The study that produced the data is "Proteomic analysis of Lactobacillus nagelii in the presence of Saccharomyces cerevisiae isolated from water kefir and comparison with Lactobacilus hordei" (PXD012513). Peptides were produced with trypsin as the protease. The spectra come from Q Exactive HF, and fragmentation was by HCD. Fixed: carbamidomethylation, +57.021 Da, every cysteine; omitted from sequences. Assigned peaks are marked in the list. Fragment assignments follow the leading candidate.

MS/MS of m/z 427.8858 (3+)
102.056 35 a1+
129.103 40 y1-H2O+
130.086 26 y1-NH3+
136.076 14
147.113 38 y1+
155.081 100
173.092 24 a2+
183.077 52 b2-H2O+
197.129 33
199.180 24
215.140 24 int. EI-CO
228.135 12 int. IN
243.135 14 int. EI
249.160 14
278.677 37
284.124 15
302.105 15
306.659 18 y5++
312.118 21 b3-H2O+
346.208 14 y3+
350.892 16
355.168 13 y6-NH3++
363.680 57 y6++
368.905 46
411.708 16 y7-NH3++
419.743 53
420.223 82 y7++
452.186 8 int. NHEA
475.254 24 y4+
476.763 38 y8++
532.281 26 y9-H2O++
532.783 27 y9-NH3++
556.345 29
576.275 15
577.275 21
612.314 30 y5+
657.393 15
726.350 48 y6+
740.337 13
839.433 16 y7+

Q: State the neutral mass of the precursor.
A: It is 1280.636 Da, since (m/z − 1.00728) × 3 gives that value.

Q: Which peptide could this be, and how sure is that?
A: EAEIINHEAQK, 99%

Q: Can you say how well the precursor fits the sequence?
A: Theoretical m/z 427.8860; mass error -0.4 ppm.

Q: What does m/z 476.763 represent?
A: The m/z 476.763 peak is y8++, meaning the last 8 residues (IINHEAQK), charge 2+.